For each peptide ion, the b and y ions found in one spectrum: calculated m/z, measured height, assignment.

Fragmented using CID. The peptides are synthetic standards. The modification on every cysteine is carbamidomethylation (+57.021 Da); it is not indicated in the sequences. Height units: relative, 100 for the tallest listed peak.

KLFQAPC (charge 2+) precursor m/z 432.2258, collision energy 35
```
179.0485 [6] (y1)
242.1863 [7] (b2)
276.1013 [100] (y2)
343.2052 [2] (b6^2+)
347.1384 [43] (y3)
389.2547 [12] (b3)
475.1969 [10] (y4)
517.3133 [34] (b4)
588.3504 [91] (b5)
622.2654 [11] (y5)
685.4032 [7] (b6)
```

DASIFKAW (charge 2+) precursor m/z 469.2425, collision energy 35
```
187.0713 [22] (b2)
205.0972 [26] (y1)
274.1034 [20] (b3)
276.1343 [6] (y2)
367.1976 [14] (b7^2+)
376.2105 [22] (y6^2+)
387.1874 [32] (b4)
404.2292 [12] (y3)
411.7291 [4] (y7^2+)
534.2559 [6] (b5)
551.2977 [100] (y4)
662.3508 [4] (b6)
664.3817 [32] (y5)
733.3879 [38] (b7)
751.4138 [54] (y6)
```

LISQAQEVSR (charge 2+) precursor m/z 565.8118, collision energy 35
```
175.1190 [2] (y1)
227.1754 [24] (b2)
262.1510 [11] (y2)
314.2074 [7] (b3)
361.2194 [9] (y3)
442.2660 [13] (b4)
452.7278 [26] (y8^2+)
490.2620 [13] (y4)
509.2698 [20] (y9^2+)
513.3031 [13] (b5)
618.3206 [28] (y5)
641.3617 [4] (b6)
689.3577 [57] (y6)
770.4043 [4] (b7)
817.4163 [15] (y7)
869.4727 [7] (b8)
904.4483 [100] (y8)
```

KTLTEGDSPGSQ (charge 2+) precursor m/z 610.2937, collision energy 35
```
230.1499 [1] (b2)
234.1084 [7] (y2)
291.1299 [2] (y3)
343.2340 [5] (b3)
388.1827 [84] (y4)
444.2816 [8] (b4)
475.2147 [26] (y5)
537.2591 [7] (b11^2+)
573.3243 [24] (b5)
590.2416 [2] (y6)
630.3457 [5] (b6)
647.2631 [18] (y7)
745.3727 [31] (b7)
776.3057 [13] (y8)
832.4047 [100] (b8)
877.3534 [15] (y9)
929.4575 [3] (b9)
986.4789 [13] (b10)
990.4374 [4] (y10)
1073.5110 [46] (b11)
```

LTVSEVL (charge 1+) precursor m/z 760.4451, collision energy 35
```
401.2395 [4] (b4)
447.2449 [7] (y4)
530.2820 [33] (b5)
546.3134 [7] (y5)
629.3505 [100] (b6)
647.3610 [4] (y6)
```